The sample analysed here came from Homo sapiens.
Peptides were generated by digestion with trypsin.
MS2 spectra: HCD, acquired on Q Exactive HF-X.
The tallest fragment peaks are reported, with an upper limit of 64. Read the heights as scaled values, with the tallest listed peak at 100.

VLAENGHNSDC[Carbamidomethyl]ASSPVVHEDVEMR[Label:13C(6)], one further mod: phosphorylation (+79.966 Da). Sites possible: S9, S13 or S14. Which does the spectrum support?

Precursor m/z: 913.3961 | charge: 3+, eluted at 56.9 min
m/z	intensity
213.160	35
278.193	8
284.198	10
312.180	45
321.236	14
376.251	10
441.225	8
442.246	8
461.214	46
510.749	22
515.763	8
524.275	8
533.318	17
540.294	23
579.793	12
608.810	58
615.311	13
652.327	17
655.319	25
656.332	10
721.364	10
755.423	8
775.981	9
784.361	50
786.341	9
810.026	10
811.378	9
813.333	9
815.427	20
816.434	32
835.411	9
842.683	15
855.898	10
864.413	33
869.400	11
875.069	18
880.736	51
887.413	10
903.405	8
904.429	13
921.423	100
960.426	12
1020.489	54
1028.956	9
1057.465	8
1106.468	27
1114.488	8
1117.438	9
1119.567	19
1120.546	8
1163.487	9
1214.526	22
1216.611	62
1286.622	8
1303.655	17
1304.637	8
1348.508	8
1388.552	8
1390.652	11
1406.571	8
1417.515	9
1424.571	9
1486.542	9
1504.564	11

There is a fit between y14(2+) at 811.378, b10 at 1117.438 and b12 at 1348.508 and S9, and none between y14(2+) at 811.378, b10 at 1117.438 and b12 at 1348.508 and S13. y11(2+) at 652.327, y14(2+) at 811.378 and y11 at 1303.655 can be matched with the modification on S9, but not with it on S14. It sits on S9: VLAENGHNS[Phospho]DC[Carbamidomethyl]ASSPVVHEDVEMR[Label:13C(6)].

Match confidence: 0.99
Fragment annotation: b2 at 213.160, b3 at 284.198, y2 at 312.180, y3 at 441.225, y7(2+) at 461.214, y8(2+) at 510.749, y4 at 540.294, y10(2+) at 608.810, y11(2+) at 652.327, y5 at 655.319, b7 at 721.364, y6 at 784.361, y14(2+) at 811.378, b8 at 835.411, y22(3+) at 842.683, prec-H3PO4(3+) at 880.736, y7-H2O at 903.405, b9-H3PO4 at 904.429, y7 at 921.423, y17-H3PO4(2+) at 960.426, y8 at 1020.489, y18-H3PO4(2+) at 1028.956, y19-H3PO4(2+) at 1057.465, y19(2+) at 1106.468, y20-H3PO4(2+) at 1114.488, b10 at 1117.438, y9 at 1119.567, y20(2+) at 1163.487, y22-H3PO4(2+) at 1214.526, y10 at 1216.611, y11-NH3 at 1286.622, y11 at 1303.655, b12 at 1348.508, b13-H2O at 1417.515, b14-H3PO4 at 1424.571, b14-H2O at 1504.564